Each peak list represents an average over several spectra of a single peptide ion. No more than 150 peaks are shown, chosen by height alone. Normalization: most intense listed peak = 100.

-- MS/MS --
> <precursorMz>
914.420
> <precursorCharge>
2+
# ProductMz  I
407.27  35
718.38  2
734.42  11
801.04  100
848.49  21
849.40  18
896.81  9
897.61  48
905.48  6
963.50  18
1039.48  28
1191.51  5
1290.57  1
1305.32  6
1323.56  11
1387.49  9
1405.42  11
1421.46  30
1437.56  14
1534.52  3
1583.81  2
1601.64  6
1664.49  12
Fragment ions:
407.27 y3
734.42 y6
848.49 y7
1437.56 y12
801.04 y13(2+)
1421.46 b12
1583.81 y13-NH3
718.38 b6-NH3
1305.32 b11-NH3
905.48 precursor-H2O(2+)
Sequence: NIYDNDMNNNNVFLK [0.90]
Modified residues: none
Molecular formula: C78H118N22O27S
Calculated monoisotopic mass: 1826.8257 Da
Intensity explained: 56%
Cleavages seen: 5 of 14
Residues the ladder does not order: N1-I2, D4-N8, N10-V12, F13-K15

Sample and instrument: The biological material was derived from Plasmodium falciparum. Fragment ions were generated by CID. Expect fragment mass errors of up to 0.5 m/z.